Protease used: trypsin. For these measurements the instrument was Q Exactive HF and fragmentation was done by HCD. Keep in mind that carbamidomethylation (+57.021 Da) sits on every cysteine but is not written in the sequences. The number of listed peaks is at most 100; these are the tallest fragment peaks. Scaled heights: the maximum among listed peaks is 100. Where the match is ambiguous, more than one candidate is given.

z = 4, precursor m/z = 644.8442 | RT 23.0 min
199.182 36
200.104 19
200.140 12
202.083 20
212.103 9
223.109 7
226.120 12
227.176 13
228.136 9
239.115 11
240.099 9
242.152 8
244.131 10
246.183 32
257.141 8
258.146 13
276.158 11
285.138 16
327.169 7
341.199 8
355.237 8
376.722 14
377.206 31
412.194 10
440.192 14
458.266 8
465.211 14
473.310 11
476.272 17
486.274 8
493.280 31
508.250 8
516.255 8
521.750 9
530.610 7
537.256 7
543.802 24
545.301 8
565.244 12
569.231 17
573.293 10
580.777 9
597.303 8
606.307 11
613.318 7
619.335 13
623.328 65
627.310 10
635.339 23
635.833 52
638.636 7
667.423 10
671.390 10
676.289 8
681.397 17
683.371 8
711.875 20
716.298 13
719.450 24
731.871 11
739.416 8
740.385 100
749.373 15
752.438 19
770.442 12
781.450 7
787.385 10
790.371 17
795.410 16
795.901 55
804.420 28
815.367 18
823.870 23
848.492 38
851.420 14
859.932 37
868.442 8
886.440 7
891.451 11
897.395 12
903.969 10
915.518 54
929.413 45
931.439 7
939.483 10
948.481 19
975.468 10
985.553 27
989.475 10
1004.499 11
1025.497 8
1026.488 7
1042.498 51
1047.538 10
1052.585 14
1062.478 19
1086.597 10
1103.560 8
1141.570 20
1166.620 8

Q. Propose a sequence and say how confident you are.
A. LLQTAATAAQQGGQANHPTAAVVTEK (99%)

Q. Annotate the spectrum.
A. 276.158: y2; 377.206: y3; 476.272: y4; 915.518: y9; 458.266: y9++; 1052.585: y10; 1166.620: y11; 619.335: y12++; 683.371: y13++; 711.875: y14++; 740.385: y15++; 804.420: y16++; 868.442: y17++; 903.969: y18++; 939.483: y19++; 227.176: b2; 355.237: b3; 770.442: b8; 258.146: y2-H2O; 731.871: y15-NH3++; 795.410: y16-H2O++; 795.901: y16-NH3++; 859.932: y17-NH3++; 681.397: b7-H2O; 752.438: b8-H2O; 199.182: a2; 226.120: internal TAA-H2O; 242.152: internal AAV; 244.131: internal TAA

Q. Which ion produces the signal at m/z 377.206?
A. The ion at m/z 377.206 is y3, corresponding to the last 3 residues (TEK), charge 1+.

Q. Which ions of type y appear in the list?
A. y2, y3, y4, y9, y10, y11, y12, y13, y14, y15, y16, y17, y18 and y19.